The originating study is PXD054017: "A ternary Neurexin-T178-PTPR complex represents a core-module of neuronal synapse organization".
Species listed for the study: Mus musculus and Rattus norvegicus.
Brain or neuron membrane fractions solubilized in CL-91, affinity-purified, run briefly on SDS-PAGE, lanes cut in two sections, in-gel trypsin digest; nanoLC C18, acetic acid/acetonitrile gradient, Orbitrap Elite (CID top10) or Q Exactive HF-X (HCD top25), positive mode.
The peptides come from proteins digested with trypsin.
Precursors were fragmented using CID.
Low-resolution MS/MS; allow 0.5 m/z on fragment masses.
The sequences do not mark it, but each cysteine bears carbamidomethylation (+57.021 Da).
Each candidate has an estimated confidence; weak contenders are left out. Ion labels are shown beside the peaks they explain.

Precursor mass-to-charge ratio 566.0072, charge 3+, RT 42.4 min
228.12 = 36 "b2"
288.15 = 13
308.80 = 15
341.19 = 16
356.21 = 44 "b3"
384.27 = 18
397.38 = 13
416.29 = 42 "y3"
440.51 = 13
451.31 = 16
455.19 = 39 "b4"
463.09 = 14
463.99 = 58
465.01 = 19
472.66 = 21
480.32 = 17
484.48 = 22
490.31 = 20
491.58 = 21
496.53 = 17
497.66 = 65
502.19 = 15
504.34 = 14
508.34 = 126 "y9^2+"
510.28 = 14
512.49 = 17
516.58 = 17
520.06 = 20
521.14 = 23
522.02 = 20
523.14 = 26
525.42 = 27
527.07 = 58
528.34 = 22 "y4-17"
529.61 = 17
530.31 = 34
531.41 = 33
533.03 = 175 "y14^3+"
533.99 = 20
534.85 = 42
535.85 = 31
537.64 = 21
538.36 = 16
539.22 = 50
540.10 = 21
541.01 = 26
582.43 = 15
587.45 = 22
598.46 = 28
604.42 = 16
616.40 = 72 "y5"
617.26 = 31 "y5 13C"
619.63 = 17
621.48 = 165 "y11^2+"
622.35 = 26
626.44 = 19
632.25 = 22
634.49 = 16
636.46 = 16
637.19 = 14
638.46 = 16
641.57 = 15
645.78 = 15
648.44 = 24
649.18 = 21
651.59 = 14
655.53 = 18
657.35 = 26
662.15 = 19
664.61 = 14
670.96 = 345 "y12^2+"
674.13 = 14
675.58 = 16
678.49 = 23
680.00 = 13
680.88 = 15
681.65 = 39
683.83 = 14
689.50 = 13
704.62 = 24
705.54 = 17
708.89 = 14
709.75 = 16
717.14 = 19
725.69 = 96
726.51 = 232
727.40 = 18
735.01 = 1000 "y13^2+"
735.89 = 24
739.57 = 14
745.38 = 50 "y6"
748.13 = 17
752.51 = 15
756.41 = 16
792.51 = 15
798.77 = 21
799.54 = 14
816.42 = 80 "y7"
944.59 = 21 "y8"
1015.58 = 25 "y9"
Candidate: VKQVLLAQAEAEKIR
P(correct): 0.99
Mods: none | Theoretical neutral mass: 1695.0043 Da | Precursor mass error: -2.7 ppm | Matched intensity: 53% | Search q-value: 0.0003 | Stretches of unproven order: A11-E12, K13-R15